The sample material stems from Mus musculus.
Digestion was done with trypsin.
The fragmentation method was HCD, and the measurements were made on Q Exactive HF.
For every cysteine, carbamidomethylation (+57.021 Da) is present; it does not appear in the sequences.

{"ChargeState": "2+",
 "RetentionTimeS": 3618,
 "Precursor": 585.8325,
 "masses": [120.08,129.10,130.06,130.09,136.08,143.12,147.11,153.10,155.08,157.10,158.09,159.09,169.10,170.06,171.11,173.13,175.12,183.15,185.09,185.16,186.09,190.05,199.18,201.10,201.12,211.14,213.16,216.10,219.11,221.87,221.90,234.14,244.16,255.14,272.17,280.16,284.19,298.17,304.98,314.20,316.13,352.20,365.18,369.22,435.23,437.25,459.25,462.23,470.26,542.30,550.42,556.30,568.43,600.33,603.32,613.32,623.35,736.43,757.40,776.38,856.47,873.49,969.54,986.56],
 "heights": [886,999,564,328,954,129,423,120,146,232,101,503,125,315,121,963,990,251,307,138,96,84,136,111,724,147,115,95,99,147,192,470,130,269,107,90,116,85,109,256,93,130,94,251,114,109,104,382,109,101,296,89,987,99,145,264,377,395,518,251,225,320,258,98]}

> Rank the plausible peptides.
1) SPLHLFSTLR: firm

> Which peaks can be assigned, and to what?
175.12 y1; 623.35 y5; 736.43 y6; 873.49 y7; 437.25 y7++; 986.56 y8; 185.09 b2; 298.17 b3; 435.23 b4; 158.09 y1-NH3; 459.25 y4-NH3; 856.47 y7-NH3; 969.54 y8-NH3; 280.16 b3-H2O; 157.10 a2; 120.08 F immonium